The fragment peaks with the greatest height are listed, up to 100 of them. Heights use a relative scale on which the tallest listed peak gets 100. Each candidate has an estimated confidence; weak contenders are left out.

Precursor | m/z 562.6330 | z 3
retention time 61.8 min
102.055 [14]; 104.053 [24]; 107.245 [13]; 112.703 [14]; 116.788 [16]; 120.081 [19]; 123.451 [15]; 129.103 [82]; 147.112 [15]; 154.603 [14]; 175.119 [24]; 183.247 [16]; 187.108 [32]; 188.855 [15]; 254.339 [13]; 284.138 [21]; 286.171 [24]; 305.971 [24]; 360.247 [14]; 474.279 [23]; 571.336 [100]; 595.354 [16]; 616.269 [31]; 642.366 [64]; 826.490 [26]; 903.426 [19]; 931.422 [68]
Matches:
#1 TDARGDIMAIAPWIR	0.99
Calculated mass: 1684.8719 Da
Bonds covered: 7 of 14
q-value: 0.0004
Protein: Solute carrier family 23 member 1 (SLC23A1, Q9UHI7)
Residues: 290-304
Protein's organism: Homo sapiens
Stretches of unproven order: T1-D6, I7-M8, W13-I14
Interpreted peaks: 175.12: y1 +R, 474.28: y3 +WI, 571.34: y4 +P, 286.17: y4²⁺, 642.37: y5 +A, 826.49: y7 +AI, 616.27: b6, 931.42: b9 +IMA, 903.43: a9, 284.14: int(PW), 104.05: Imm-M

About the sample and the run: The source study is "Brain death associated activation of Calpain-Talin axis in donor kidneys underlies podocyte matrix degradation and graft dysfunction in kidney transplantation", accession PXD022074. This sample is of Homo sapiens origin. Sample details: run type: fraction series; material: kidney cortex biopsy, pooled; fraction: gel slice 10. The peptides result from digestion with trypsin. The measurements were made on Q Exactive HF.